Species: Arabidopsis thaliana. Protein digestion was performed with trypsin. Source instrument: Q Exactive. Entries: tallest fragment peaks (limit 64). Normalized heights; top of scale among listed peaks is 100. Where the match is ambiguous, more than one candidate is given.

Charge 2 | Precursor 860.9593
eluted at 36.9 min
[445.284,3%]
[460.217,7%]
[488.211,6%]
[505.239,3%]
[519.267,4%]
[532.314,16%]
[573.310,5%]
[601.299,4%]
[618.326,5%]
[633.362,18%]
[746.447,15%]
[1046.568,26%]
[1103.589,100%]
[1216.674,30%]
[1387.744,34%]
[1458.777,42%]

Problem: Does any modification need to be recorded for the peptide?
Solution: No, nothing to report.

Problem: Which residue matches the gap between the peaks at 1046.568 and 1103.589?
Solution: The two peaks differ by 57.021; this matches glycine (G), residue mass 57.021.

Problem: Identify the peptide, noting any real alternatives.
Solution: VYAGNLGWNLTSQGLK 0.99

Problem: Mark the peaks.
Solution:
| m/z | ion |
|---|---|
| 445.284 | y4 |
| 532.314 | y5 |
| 633.362 | y6 |
| 746.447 | y7 |
| 1046.568 | y9 |
| 1103.589 | y10 |
| 1216.674 | y11 |
| 1387.744 | y13 |
| 1458.777 | y14 |
| 505.239 | b5 |
| 618.326 | b6 |
| 488.211 | b5-NH3 |
| 601.299 | b6-NH3 |

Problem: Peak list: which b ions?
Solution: b5 and b6.

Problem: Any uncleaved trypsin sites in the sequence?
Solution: No site was missed.

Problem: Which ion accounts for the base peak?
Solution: m/z 1103.589 is identified as y10, representing the last 10 residues (GWNLTSQGLK), charge 1+.